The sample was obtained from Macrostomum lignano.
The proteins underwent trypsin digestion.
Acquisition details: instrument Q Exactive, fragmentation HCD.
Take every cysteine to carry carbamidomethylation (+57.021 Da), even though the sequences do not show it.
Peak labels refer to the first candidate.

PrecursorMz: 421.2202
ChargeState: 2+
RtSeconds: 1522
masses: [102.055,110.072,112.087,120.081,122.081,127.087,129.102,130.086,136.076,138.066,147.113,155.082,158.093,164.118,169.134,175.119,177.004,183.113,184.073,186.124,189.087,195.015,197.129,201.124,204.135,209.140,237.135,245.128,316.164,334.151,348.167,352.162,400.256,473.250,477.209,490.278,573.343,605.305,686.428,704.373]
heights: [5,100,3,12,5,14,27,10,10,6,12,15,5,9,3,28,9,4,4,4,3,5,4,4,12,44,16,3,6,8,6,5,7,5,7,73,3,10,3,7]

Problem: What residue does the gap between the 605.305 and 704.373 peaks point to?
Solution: Difference 99.068, in line with valine (V) (residue mass 99.068).

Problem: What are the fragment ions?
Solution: 110.07 imm. H, 112.09 imm. R-NH3, 120.08 imm. F, 158.09 y(1)-NH3, 175.12 y(1), 209.14 a(2), 237.14 b(2), 245.13 PF internal, 316.16 PFA internal, 334.15 b(3)-H2O, 352.16 b(3), 473.25 y(4)-NH3, 490.28 y(4), 605.31 y(5), 704.37 y(6)

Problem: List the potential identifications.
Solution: HVDPFAR, good, 95%

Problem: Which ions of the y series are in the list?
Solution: y1, y4, y5 and y6.